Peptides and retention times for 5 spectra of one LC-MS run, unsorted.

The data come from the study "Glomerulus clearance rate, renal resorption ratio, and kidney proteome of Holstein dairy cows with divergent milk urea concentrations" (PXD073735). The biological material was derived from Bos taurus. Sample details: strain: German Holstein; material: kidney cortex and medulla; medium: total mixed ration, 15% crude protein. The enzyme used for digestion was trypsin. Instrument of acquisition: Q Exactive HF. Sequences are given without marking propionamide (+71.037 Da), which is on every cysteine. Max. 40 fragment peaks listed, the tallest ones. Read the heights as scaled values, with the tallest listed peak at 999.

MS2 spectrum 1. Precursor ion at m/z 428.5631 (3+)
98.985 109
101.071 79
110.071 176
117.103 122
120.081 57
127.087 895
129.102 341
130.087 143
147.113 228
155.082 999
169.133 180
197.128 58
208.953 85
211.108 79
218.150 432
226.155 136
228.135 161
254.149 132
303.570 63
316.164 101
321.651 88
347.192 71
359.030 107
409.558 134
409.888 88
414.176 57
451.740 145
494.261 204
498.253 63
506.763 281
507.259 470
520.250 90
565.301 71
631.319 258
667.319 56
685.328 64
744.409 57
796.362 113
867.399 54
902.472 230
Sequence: GPVQGTIHFEAK
Chance of being right: 99%
Runners-up: none
Assignments:
101.071	Imm-Q
110.071	Imm-H
120.081	Imm-F
127.087	a2
129.102	y1-H2O
130.087	y1-NH3
147.113	y1
155.082	b2
169.133	internal PV-CO
197.128	internal PV
218.150	y2
226.155	a3
228.135	internal VQ
254.149	b3
316.164	y5++
347.192	y3
409.558	y11+++
414.176	internal HFE
451.740	y8++
494.261	y4
506.763	y9-H2O++
507.259	y9-NH3++
565.301	y10++
631.319	y5
744.409	y6
902.472	y8
RT (min): 31.7

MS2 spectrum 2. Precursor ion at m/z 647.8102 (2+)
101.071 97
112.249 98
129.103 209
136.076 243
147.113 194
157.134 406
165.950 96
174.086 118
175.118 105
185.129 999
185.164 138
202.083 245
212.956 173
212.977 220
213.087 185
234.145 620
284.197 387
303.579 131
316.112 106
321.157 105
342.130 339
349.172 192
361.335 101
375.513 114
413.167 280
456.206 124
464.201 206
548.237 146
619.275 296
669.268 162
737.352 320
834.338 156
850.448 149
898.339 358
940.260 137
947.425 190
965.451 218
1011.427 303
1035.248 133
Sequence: ALVIDNGSGM[Oxidation]CK
Chance of being right: 99%
Runners-up: none
Assignments:
129.103	y1-H2O
147.113	y1
157.134	a2
185.129	b2
202.083	internal GSG
284.197	b3
321.157	y2
669.268	y6
834.338	y8-CH4SO
898.339	y8
947.425	y9-CH4SO
1011.427	y9
RT (min): 28.7

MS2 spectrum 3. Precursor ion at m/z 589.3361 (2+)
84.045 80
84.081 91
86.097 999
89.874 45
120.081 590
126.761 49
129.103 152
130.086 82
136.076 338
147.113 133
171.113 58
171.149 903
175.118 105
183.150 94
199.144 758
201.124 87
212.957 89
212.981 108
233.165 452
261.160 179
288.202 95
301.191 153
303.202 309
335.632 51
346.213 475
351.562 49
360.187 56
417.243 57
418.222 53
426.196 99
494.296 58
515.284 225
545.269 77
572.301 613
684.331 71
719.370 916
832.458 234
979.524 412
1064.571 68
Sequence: VVFIFGPDK[Formyl]K
Chance of being right: 90%
Runners-up: none
Assignments:
84.081	Imm-K-NH3
86.097	Imm-L/I
120.081	Imm-F
129.103	y1-H2O
130.086	y1-NH3
147.113	y1
171.149	a2
199.144	b2
233.165	internal FI-CO
261.160	internal FI
303.202	y2
346.213	b3
360.187	y6++
418.222	y3
426.196	internal GPDK[Formyl]
515.284	y4
572.301	y5
719.370	y6
832.458	y7
979.524	y8
RT (min): 62.9

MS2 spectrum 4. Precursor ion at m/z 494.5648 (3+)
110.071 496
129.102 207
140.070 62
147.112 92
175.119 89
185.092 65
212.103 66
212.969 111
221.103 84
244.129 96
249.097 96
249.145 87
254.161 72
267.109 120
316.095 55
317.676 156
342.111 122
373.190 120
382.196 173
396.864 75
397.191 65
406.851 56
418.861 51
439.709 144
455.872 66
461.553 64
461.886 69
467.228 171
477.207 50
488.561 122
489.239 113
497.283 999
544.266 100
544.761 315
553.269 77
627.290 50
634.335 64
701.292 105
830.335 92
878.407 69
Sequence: QTM[Oxidation]QVDEHPRPQ
Chance of being right: 99%
Runners-up: none
Assignments:
110.071	Imm-H
212.103	b2-H2O
244.129	y2
249.097	internal EH-H2O
249.145	y4++
254.161	internal PR
267.109	internal EH
317.676	y5++
373.190	y6-H2O++
382.196	y6++
439.709	y7++
488.561	p-H2O+++
489.239	y8++
497.283	y4
544.266	y9-H2O++
544.761	y9-NH3++
553.269	y9++
634.335	y5
701.292	b6-H2O
830.335	b7-H2O
878.407	y7
RT (min): 11.0

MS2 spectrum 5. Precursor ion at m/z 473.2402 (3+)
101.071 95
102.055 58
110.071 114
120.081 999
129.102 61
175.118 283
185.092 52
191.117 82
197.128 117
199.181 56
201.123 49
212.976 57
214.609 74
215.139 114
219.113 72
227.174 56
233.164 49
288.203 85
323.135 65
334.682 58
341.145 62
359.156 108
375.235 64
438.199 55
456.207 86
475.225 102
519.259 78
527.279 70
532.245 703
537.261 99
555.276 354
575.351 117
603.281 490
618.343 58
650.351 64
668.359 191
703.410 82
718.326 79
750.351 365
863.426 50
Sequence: PSSSPVIFAGGQDR
Chance of being right: 99%
Runners-up: none
Assignments:
101.071	Imm-Q
120.081	Imm-F
175.118	y1
185.092	b2
191.117	internal FA-CO
197.128	internal PV
219.113	internal FA
341.145	b4-H2O
359.156	b4
438.199	b5-H2O
456.207	b5
475.225	y4
527.279	a6
532.245	y5
537.261	b6-H2O
555.276	b6
603.281	y6
650.351	b7-H2O
668.359	b7
750.351	y7
RT (min): 40.7